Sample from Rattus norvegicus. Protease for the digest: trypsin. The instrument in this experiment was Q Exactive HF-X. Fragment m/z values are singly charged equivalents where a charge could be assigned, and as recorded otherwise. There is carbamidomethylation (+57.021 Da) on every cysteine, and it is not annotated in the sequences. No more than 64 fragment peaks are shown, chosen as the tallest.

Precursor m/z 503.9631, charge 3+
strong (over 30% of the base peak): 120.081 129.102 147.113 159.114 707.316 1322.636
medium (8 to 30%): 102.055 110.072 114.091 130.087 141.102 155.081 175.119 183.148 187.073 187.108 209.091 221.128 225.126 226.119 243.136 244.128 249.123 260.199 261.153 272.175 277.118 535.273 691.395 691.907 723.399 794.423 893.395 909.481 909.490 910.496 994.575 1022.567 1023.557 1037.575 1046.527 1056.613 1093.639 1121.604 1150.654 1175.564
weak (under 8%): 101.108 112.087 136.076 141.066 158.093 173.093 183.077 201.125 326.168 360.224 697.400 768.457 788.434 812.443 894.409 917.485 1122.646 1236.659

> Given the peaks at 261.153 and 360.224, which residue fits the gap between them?
The gap amounts to 99.071; the matching residue is valine (V) at residue mass 99.068.

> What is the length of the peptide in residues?
Length: 13 residues.

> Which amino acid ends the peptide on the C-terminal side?
K = lysine.

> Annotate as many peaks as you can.
147.11 y1 +K; 261.15 y2 +N; 360.22 y3 +V; 1056.61 y9; 691.40 y12²⁺ +PID; 1037.58 b9; 1150.65 b10 +I; 129.10 y1-H2O; 130.09 y1-NH3; 244.13 y2-NH3; 101.11 a1; 102.06 E immonium; 112.09 R-NH3 immonium

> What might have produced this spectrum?
* KPIDQRLEGIVNK, secure, 99%

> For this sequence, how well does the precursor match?
Theoretical m/z 503.9631; mass error 0.0 ppm.